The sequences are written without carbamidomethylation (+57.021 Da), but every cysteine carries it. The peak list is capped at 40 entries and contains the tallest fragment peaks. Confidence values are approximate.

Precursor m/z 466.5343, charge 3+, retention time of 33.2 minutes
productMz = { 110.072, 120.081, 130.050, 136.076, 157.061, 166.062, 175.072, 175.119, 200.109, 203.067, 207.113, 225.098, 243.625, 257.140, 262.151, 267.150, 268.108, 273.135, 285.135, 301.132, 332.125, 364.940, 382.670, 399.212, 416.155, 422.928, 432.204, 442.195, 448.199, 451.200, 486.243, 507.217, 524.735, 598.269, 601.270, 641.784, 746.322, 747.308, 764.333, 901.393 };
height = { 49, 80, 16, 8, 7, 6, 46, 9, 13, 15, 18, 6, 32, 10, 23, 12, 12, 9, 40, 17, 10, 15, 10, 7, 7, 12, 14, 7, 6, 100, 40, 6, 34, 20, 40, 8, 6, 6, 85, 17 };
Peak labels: y7²⁺ 451.200, y6 764.333, immonium F 120.081, immonium H 110.072, a2 175.072, y5 601.270, internal FH 285.135, y4 486.243, y8²⁺ 524.735, y4²⁺ 243.625, y2 262.151, y9²⁺ 598.269, internal HY 301.132, y7 901.393, b2 203.067, internal FFH 432.204, y3²⁺ 200.109, y6²⁺ 382.670, b3-H2O 332.125, internal FH-CO 257.140, y1 175.119, internal HY-CO 273.135, immonium Y 136.076, y10²⁺ 641.784, y7-H2O²⁺ 442.195, internal HYD 416.155, y3 399.212, internal SH 225.098, internal FHY 448.199, y6-H2O 746.322, y6-NH3 747.308
Peptide: N[+0.9840]SFFHYDSHSR (high)
Molecular formula: C62H80N18O20; Monoisotopic mass: 1396.5796 Da; Backbone bonds with an ion: 10 of 10; Organism: Homo sapiens; Neutral mass: 1396.581 Da; Order taken from the database: none

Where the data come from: Sample from Homo sapiens. Protein cleavage by trypsin. Fragmented using HCD.